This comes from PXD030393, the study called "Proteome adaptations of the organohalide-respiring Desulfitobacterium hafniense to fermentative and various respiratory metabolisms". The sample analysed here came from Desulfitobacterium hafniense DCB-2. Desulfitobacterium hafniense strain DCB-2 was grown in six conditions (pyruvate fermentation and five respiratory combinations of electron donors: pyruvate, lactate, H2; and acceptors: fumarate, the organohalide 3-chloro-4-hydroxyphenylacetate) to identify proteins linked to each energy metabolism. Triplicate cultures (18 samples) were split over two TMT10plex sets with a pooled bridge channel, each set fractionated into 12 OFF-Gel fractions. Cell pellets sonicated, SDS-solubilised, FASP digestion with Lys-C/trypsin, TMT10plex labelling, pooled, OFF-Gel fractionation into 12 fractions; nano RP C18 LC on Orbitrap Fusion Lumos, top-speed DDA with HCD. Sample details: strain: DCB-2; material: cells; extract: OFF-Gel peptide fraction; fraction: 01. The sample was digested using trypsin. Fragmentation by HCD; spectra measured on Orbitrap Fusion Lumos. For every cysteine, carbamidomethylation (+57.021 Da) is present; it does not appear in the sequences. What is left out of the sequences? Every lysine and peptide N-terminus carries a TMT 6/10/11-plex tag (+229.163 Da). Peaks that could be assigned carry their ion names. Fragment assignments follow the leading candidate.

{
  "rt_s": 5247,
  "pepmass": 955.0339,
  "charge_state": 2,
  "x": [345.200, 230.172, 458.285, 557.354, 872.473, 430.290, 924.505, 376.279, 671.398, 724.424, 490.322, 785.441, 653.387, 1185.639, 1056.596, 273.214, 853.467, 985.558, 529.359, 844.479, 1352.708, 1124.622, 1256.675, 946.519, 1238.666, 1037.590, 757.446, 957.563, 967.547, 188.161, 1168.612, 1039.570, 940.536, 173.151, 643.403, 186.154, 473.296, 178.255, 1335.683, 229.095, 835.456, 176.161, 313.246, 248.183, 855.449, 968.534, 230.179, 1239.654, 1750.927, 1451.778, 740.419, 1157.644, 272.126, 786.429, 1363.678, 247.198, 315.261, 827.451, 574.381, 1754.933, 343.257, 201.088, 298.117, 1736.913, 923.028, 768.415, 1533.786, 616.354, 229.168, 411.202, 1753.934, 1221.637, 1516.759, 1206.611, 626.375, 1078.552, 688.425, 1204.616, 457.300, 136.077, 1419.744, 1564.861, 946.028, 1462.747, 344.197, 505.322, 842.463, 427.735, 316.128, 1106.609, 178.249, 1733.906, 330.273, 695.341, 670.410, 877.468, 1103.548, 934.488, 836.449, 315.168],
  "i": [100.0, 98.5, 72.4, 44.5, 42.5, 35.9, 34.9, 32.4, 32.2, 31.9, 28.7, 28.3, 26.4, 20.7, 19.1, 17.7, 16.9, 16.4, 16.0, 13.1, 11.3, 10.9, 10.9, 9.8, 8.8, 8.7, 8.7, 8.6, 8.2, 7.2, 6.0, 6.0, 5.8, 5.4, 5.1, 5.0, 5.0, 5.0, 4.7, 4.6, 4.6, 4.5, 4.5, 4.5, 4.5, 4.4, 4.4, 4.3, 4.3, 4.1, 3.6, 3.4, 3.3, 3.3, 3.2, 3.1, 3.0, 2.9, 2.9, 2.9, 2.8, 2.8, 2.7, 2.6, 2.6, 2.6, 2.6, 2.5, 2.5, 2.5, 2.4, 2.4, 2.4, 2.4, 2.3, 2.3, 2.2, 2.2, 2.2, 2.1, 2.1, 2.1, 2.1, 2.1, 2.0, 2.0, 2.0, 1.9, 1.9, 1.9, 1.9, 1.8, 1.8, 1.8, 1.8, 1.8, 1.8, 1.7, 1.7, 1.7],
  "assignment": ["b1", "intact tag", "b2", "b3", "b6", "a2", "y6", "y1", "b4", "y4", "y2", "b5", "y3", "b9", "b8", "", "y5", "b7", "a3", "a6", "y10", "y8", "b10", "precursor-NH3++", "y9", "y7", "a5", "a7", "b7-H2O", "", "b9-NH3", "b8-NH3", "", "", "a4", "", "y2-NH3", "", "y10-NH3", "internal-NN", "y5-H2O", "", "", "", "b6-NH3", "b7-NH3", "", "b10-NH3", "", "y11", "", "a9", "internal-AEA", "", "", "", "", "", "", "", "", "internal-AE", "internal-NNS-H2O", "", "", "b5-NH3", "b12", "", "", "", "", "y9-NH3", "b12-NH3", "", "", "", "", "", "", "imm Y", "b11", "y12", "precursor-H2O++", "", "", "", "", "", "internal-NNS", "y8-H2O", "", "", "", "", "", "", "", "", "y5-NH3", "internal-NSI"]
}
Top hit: DLVNNSIAEAYNK
Posterior probability: 99%
Modifications: only the fixed ones
Precursor error: +9.1 ppm
Share of listed intensity explained: 86%
Cleavages seen: 12 of 12
Protein: AAA ATPase (Dhaf_0648, B8FVS7)
Residues: 316-328
Species: Desulfitobacterium hafniense
Residues whose order the peaks leave open: none